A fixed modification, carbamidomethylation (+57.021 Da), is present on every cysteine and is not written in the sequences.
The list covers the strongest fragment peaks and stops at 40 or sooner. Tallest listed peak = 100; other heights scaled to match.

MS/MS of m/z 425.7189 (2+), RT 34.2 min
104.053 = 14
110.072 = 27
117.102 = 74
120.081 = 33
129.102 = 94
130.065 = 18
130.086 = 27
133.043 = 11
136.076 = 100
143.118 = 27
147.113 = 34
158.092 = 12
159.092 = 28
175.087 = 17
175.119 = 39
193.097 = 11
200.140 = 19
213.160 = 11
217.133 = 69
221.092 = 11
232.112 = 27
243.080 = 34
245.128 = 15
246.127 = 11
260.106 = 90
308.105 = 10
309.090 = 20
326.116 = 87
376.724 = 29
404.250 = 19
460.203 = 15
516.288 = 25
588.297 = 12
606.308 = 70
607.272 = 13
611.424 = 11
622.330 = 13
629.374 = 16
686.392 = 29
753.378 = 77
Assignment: PFSDKEK 0.95
Modifications: none
Precursor error: +0.0 ppm
Share of listed intensity explained: 36%
Bonds covered: 4 of 6
Neutral mass: 849.423 Da
Explained peaks: {"y(1)+": 147.113, "y(3)+": 404.250, "y(5)+": 606.308, "y(6)+": 753.378, "b(2)+": 245.128, "y(1)-H2O+": 129.102, "y(1)-NH3+": 130.086, "y(5)-H2O+": 588.297, "a(2)+": 217.133, "internal SDKE": 460.203, "imm F": 120.081}

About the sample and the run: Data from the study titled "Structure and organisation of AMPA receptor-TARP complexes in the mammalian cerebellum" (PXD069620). The material is from Sus scrofa domesticus. Recorded for this sample: material: cerebellar synaptosome AMPA receptor complexes; treatment: GluA4 nanobody (Nb74) pull-down. Proteins were subjected to digestion with trypsin. Acquired on Q Exactive Plus with HCD.